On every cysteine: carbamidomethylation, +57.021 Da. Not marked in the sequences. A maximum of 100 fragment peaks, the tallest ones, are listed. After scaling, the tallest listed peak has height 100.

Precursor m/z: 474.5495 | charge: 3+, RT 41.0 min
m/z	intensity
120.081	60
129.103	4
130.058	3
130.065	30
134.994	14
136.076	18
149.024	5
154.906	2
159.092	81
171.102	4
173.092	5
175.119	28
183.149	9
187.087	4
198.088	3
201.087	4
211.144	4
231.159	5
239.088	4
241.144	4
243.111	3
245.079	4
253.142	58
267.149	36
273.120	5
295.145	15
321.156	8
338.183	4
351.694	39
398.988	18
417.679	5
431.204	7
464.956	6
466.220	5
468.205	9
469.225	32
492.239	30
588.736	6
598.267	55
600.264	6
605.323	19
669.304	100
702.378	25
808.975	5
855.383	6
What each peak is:
y1 +R: 175.119
y2 +Y: 338.183
y3 +M: 469.225
y4 +E: 598.267
y5 +A: 669.304
y6 +W: 855.383
b2 +FF: 295.145
y2-NH3: 321.156
a2: 267.149
int(AE-CO): 173.092
int(AE): 201.087
int(GNT): 273.120
imm(F): 120.081
imm(Y): 136.076
imm(W): 159.092
Peptide call: FFGNTWAEMYR (prob. 99%)
Molecular formula: C67H88N16O17S
Monoisotopic mass: 1420.6234 Da
Precursor error: +2.3 ppm
Cleavages seen: 7 of 10
Measured neutral mass: 1420.627 Da

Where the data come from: Biological source: Homo sapiens. Proteins were digested with trypsin. Fragmented using HCD.